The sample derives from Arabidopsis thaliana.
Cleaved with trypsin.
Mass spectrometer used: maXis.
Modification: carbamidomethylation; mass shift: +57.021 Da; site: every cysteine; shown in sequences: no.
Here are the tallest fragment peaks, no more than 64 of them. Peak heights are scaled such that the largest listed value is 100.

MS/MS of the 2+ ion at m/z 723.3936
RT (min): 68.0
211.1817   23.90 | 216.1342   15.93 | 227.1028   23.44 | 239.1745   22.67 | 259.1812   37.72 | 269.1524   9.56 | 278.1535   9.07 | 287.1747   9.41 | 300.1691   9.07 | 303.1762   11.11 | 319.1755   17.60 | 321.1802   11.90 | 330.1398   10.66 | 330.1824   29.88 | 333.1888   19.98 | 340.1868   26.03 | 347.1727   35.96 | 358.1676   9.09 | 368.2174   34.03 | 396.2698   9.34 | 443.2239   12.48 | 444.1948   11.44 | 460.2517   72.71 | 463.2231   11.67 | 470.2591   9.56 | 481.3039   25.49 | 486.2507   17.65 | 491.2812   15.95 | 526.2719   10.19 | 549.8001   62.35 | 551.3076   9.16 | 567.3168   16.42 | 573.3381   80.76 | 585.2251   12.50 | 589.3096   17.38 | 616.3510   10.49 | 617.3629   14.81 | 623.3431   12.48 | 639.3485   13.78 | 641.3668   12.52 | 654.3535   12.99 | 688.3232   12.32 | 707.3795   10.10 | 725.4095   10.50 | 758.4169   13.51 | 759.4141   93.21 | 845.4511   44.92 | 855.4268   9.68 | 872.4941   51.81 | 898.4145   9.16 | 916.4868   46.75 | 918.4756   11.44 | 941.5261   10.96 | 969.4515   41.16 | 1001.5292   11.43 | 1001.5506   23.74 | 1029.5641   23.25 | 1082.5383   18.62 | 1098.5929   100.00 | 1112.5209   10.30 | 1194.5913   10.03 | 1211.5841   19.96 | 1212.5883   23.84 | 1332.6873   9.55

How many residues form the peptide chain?
Residues: 12.

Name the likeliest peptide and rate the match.
LSFPELWLGVER [almost certain]

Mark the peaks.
{"330.1824": "b3-H2O", "340.1868": "internal PEL", "443.2239": "y4-NH3", "460.2517": "y4", "549.8001": "y9++", "573.3381": "y5", "623.3431": "y10++", "639.3485": "internal PELWL", "759.4141": "y6", "855.4268": "b7-H2O", "872.4941": "y7", "1001.5506": "y8", "1098.5929": "y9", "1332.6873": "y11"}

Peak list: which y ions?
y4, y5, y6, y7, y8, y9, y10 and y11.

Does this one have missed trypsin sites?
Missed cleavages: none.